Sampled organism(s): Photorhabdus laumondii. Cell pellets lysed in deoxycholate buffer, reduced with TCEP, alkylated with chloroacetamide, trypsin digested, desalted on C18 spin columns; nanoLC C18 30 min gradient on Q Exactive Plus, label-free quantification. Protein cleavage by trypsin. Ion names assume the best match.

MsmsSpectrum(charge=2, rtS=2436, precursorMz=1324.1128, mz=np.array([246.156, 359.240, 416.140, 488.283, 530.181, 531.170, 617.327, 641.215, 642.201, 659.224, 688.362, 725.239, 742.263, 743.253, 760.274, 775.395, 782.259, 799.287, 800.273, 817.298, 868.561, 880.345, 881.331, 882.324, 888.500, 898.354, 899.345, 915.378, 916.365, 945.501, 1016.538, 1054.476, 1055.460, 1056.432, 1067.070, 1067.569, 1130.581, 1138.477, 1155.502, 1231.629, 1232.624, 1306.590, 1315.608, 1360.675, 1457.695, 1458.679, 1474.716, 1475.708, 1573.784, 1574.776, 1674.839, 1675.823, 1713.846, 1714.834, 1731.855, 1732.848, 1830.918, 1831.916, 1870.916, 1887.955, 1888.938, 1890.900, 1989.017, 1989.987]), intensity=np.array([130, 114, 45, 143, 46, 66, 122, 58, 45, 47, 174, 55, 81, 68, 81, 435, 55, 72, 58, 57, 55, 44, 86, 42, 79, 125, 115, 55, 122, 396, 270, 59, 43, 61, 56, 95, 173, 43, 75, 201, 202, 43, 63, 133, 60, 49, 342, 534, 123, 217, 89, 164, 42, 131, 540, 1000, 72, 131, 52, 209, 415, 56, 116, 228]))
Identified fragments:
246.156 → y2
359.240 → y3
416.140 → b4
488.283 → y4
531.170 → b5
617.327 → y5
641.215 → b6-H2O
642.201 → b6-NH3
659.224 → b6
688.362 → y6
742.263 → b7-H2O
743.253 → b7-NH3
760.274 → b7
775.395 → y7
799.287 → b8-H2O
800.273 → b8-NH3
817.298 → b8
898.354 → b9-H2O
899.345 → b9-NH3
916.365 → b9
945.501 → y9
1016.538 → y10
1056.432 → b11-H2O
1130.581 → y11
1155.502 → b12-H2O
1231.629 → y12
1232.624 → y12 M+1
1315.608 → precursor-NH3²⁺
1360.675 → y13
1457.695 → y14-NH3
1458.679 → y14-NH3 M+1
1474.716 → y14
1475.708 → y14 M+1
1573.784 → y15
1574.776 → y15 M+1
1674.839 → y16
1675.823 → y16 M+1
1713.846 → y17-H2O
1714.834 → y17-NH3
1731.855 → y17
1732.848 → y17 M+1
1830.918 → y18
1831.916 → y18 M+1
1870.916 → y19-NH3
1887.955 → y19
1888.938 → y19 M+1
Putative peptide: N(+0.98)ADNDQTGVGTVNETNAGLSAEELAR
ID confidence: 60%
Alternatives: NADN(+0.98)DQTGVGTVNETNAGLSAEELAR (35%)
Too few site-determining ions to place the modification firmly.
Protein: Peptidoglycan-associated lipoprotein (pal, A0A6L9JI69)
Organism: Photorhabdus laumondii
Neutral mass: 2646.211 Da